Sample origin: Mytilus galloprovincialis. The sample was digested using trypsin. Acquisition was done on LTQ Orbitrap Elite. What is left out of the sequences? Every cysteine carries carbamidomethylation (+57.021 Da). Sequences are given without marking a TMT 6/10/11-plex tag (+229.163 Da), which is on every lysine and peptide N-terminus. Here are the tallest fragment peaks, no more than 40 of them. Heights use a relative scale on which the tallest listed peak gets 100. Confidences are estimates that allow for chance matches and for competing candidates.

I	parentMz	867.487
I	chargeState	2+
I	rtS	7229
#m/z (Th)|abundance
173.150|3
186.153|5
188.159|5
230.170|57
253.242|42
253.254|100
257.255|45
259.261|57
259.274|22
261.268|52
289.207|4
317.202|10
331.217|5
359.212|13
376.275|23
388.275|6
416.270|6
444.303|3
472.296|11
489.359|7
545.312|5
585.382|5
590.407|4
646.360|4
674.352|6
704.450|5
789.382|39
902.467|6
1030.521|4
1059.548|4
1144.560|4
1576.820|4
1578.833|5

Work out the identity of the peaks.
y1 +K 376.275, y2 +L 489.359, y3 +T 590.407, y4 +N 704.450, b1 +S 317.202, b2 +V 416.270, b3 +E 545.312, b4 +E 674.352, b5 +D 789.382, b6 +I 902.467, b7 +Q 1030.521, b8 +N 1144.560, a1 289.207, a2 388.275, a4 646.360, whole tag 230.170

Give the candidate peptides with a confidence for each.
SVEEDIQNTLK (confidence 99%)

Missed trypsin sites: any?
Missed sites: 0.